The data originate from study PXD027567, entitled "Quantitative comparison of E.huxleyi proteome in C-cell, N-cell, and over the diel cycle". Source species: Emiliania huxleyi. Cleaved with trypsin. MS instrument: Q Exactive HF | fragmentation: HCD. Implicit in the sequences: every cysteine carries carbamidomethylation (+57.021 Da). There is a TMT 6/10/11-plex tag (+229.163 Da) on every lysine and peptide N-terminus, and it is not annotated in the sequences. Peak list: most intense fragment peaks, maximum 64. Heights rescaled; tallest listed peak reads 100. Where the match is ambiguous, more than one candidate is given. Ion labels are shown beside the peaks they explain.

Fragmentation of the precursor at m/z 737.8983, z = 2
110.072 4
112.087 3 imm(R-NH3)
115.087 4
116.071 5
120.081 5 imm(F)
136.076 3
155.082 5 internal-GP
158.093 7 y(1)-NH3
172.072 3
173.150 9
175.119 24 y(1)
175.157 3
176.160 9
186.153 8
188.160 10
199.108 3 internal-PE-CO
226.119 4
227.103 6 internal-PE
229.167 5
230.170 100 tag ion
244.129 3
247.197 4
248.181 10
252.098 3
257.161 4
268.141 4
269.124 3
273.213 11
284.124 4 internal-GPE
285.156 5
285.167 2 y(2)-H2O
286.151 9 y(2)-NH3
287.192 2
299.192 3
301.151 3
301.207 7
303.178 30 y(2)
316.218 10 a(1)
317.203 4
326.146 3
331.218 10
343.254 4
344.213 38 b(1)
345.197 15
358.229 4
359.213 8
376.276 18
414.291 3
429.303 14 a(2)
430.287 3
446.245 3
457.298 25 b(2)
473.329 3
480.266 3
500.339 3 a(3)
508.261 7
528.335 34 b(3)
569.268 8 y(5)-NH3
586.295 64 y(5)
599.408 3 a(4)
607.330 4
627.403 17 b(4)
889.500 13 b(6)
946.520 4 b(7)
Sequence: NLAVFDGPEQR (99%)
PTMs: only the fixed ones
Monoisotopic mass: 1473.7779 Da
Intensity explained: 66%
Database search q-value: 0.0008
Precursor neutral mass: 1473.782 Da
Order taken from the database: F5-D6, P8-E9